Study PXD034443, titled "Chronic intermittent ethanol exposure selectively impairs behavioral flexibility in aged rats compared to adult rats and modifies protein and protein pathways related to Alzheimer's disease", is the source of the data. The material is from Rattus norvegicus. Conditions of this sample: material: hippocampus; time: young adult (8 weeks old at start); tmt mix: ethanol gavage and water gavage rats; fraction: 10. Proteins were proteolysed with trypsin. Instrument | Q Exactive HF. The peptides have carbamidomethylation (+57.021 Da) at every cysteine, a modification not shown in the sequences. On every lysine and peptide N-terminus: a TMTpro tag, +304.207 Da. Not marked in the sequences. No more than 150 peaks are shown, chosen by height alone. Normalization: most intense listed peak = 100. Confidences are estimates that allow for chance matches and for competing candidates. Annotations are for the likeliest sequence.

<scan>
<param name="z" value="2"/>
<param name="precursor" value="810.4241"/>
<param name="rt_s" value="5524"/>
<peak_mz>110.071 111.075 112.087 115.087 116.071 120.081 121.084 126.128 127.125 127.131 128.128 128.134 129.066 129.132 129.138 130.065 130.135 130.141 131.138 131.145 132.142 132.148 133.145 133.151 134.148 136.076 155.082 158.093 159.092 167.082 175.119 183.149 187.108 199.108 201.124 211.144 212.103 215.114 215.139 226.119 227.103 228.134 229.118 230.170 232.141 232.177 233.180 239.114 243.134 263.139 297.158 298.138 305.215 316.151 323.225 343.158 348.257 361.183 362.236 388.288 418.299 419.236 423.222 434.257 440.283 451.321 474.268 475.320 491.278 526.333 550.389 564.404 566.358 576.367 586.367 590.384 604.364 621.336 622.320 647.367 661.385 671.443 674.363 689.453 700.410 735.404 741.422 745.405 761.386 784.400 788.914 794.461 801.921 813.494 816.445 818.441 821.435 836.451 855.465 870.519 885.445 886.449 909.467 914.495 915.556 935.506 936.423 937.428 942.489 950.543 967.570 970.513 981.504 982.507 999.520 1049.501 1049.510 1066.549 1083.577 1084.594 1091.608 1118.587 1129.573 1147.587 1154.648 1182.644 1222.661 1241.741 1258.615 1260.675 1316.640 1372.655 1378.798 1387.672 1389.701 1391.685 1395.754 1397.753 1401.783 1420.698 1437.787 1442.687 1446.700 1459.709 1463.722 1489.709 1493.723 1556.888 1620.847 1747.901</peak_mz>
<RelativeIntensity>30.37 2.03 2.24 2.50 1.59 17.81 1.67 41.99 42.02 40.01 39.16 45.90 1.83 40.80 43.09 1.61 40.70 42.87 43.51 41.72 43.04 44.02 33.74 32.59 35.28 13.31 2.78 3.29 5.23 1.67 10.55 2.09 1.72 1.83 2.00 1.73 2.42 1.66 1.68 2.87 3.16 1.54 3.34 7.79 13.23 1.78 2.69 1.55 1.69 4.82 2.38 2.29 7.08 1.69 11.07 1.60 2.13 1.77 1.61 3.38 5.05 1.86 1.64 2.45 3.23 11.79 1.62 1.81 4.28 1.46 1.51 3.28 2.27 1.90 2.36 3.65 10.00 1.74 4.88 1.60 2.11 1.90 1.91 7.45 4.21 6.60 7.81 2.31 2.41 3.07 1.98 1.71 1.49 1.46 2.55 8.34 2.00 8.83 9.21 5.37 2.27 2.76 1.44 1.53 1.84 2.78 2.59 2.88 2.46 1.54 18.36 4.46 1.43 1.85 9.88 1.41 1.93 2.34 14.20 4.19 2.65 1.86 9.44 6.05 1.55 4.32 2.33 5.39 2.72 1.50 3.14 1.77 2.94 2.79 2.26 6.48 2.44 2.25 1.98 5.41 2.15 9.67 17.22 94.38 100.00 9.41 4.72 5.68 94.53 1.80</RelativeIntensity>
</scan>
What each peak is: 128.134 = reporter ion; 132.148 = reporter ion; 131.138 = reporter ion; 129.138 = reporter ion; 132.142 = reporter ion; 130.141 = reporter ion; 127.125 = reporter ion; 126.128 = reporter ion; 131.145 = reporter ion; 129.132 = reporter ion; 130.135 = reporter ion; 127.131 = reporter ion; 128.128 = reporter ion; 134.148 = reporter ion; 133.145 = reporter ion; 133.151 = reporter ion; 120.081 = Imm-F; 136.076 = Imm-Y; 232.141 = y2; 175.119 = y1; 999.520 = b6; 1129.573 = y9; 836.451 = b5; 818.441 = b5-H2O; 305.215 = whole tag; 735.404 = b4; 622.320 = b3; 491.278 = b2; 158.093 = y1-NH3; 784.400 = y6; 1258.615 = y10; 885.445 = y7; 112.087 = Imm-R-NH3; 361.183 = y3; 621.336 = y5; 121.084 = Imm-F 13C; 215.114 = y2-NH3; 474.268 = y4; 362.236 = b1; 981.504 = b6-H2O
Matches:
* GEMLTYFLEGR	99%
Mods: only the fixed ones | Chemical formula: C67[13C]7H115N15[15N]2O21S | Theoretical neutral mass: 1618.8350 Da | Error: -0.8 ppm | Explained intensity: 53% | Cleavages seen: 10 of 10 | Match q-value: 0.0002 | Source protein: Adenylate cyclase type 1 (Adcy1, A0ABK0LB28) | Residues: 1046-1056 | Residues the ladder does not order: none